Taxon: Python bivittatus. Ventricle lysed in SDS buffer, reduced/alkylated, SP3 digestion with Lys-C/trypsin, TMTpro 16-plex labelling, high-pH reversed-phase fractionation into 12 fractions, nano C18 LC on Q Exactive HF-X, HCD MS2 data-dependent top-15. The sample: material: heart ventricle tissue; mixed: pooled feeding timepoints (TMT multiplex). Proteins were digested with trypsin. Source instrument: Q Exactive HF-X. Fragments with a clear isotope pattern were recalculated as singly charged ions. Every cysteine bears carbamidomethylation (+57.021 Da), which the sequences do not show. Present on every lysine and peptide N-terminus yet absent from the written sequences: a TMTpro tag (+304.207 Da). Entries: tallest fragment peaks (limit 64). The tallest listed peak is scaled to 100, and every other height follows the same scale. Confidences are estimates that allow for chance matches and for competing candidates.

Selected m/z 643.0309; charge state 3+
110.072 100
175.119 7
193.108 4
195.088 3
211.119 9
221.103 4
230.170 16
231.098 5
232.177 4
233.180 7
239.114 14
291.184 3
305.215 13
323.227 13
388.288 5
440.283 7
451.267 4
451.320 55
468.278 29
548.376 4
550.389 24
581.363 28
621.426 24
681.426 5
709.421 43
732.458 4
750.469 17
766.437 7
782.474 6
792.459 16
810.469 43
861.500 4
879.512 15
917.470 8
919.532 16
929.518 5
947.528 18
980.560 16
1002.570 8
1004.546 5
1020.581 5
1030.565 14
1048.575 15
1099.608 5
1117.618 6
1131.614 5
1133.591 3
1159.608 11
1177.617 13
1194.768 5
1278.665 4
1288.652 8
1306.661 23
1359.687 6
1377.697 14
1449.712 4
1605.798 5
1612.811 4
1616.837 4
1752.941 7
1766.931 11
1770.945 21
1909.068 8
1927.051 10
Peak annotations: {"y1 +K": 451.320, "y2 +V": 550.389, "y3 +A": 621.426, "y4 +E": 750.469, "y5 +E": 879.512, "y6 +T": 980.560, "y7 +H": 1117.618, "b1 +Y": 468.278, "b2 +L": 581.363, "b3 +Q": 709.421, "b4 +T": 810.469, "b5 +H": 947.528, "b6 +T": 1048.575, "b7 +E": 1177.617, "b8 +E": 1306.661, "b9 +A": 1377.697, "y4-H2O": 732.458, "y5-H2O": 861.500, "y7-H2O": 1099.608, "b4-H2O": 792.459, "b5-H2O": 929.518, "b6-H2O": 1030.565, "b7-H2O": 1159.608, "b8-H2O": 1288.652, "b9-H2O": 1359.687, "a1": 440.283, "a3": 681.426, "a4": 782.474, "a5": 919.532, "a6": 1020.581, "a8": 1278.665, "internal-TH-CO": 211.119, "internal-TH-H2O": 221.103, "internal-TE": 231.098, "internal-TH": 239.114, "immonium H": 110.072, "cleaved tag": 305.215}
Putative peptide: YLQTHTEEAVK, confident, 99%
PTMs: only the fixed ones
Chemical formula: C74[13C]14H141N17[15N]4O26
Calculated monoisotopic mass: 1926.0708 Da
Mass error: +0.1 ppm
Intensity explained: 78%
Backbone bonds with an ion: 10 of 10
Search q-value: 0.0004
From protein: Ras GTPase-activating-like protein IQGAP1 isoform X1 (IQGAP1, A0A9F2WI77)
Residues: 750-760